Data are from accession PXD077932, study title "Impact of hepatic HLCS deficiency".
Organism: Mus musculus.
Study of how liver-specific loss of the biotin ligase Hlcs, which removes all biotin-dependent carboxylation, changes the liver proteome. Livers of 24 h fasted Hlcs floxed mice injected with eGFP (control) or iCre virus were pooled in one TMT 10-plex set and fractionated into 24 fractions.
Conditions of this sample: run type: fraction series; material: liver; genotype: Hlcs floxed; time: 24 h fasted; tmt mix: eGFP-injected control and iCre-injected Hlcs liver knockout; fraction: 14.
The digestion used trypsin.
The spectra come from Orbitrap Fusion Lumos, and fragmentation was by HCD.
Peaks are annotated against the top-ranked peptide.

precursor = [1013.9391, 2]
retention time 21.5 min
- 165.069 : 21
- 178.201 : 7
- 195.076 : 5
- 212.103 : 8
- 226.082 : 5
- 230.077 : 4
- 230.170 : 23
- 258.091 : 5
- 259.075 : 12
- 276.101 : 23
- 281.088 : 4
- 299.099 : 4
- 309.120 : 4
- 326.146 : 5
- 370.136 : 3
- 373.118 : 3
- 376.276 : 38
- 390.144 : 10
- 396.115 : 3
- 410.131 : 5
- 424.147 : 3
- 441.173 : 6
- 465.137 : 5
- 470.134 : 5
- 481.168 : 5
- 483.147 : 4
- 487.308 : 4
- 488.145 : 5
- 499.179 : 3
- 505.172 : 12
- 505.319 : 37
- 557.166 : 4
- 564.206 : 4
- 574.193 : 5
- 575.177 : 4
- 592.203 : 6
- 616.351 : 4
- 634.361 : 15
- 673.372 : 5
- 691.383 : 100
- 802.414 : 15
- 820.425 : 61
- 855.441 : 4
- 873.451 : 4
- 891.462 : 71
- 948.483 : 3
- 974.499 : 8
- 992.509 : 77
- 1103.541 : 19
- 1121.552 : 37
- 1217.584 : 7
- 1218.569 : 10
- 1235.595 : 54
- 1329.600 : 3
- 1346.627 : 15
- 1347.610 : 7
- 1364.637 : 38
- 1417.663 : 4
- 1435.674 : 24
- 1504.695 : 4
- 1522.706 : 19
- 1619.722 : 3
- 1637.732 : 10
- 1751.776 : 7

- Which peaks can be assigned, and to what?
  y4 691.383
y7 992.509
y6 891.462
y5 820.425
y9 1235.595
y10 1364.637
y1 376.276
y2 505.319
y8 1121.552
y11 1435.674
cleaved tag 230.170
b2 276.101
y8-H2O 1103.541
y12 1522.706
y5-H2O 802.414
y10-H2O 1346.627
y3 634.361
b4 505.172
b2-NH3 259.075
y9-NH3 1218.569
b3 390.144
y13 1637.732
y7-H2O 974.499
b2-CH4SO 212.103
y9-H2O 1217.584
y14 1751.776
y10-NH3 1347.610
b5 592.203
b4-CH4SO 441.173
b5-H2O 574.193
b3-CH4SO 326.146
y4-H2O 673.372
b4-NH3 488.145
b2-H2O 258.091
internal-ND 230.077
a5 564.206
y12-H2O 1504.695
y3-H2O 616.351
y6-H2O 873.451
y11-H2O 1417.663
y2-H2O 487.308
b5-NH3 575.177
y13-H2O 1619.722
b3-NH3 373.118

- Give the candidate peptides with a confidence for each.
  M[+15.9949]QNDSAENETAEGEEK[+229.1629]
Certainty: 99%
Runners-up: none close

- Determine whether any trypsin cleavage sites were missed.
  Missed sites: 0.

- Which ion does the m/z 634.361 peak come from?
  At m/z 634.361 the ion is y3, which denotes the last 3 residues (EEK), charge 1+.

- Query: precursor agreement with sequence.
  Theoretical m/z = 1013.9391, thus error = 0.0 ppm.

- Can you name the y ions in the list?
  y1, y2, y3, y4, y5, y6, y7, y8, y9, y10, y11, y12, y13 and y14.